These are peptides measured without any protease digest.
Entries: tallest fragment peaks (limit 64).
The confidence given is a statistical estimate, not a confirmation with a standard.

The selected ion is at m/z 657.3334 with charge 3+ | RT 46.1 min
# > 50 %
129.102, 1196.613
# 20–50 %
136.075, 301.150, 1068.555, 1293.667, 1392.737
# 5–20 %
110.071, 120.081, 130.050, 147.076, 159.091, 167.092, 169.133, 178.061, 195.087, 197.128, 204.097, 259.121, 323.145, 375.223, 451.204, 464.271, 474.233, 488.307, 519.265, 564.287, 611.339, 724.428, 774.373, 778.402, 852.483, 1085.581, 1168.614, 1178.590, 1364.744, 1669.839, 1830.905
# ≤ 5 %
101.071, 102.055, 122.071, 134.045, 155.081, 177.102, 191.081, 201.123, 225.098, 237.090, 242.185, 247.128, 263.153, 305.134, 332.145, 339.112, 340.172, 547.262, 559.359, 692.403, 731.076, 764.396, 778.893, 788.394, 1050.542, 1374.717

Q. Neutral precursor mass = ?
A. It comes to 1968.978 Da, via (m/z − 1.00728) × 3.

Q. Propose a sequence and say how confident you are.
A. RGHLFLQTDQPVYNPGQ
Certainty: 99%
Alternatives: nothing close

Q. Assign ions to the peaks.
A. y1 at 147.076, y2 at 204.097, y3 at 301.150, y7 at 774.373, b4 at 464.271, b5 at 611.339, b6 at 724.428, b7 at 852.483, b9 at 1068.555, b10 at 1196.613, b11 at 1293.667, b12 at 1392.737, b13 2+ at 778.402, b14 at 1669.839, y1-NH3 at 130.050, b3-H2O 2+ at 167.092, b9-H2O at 1050.542, b12-H2O at 1374.717, a10 at 1168.614, a12 at 1364.744, PG internal at 155.081, PV-CO internal at 169.133, GH internal at 195.087, PV internal at 197.128, PVYN internal at 474.233, immonium Q at 101.071, immonium H at 110.071, immonium F at 120.081, immonium Y at 136.075

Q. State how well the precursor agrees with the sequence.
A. Compared with the calculated m/z (657.3341), the error amounts to -1.1 ppm.

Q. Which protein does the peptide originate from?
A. Complement C4 (C4, P01030), residues 137 to 153; the same sequence is also encoded elsewhere (other genes: 1).

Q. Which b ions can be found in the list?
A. b4, b5, b6, b7, b9, b10, b11, b12, b13 and b14.

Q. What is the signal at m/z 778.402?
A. m/z 778.402 is labelled b13 2+, which refers to the first 13 residues (RGHLFLQTDQPVY), charge 2+.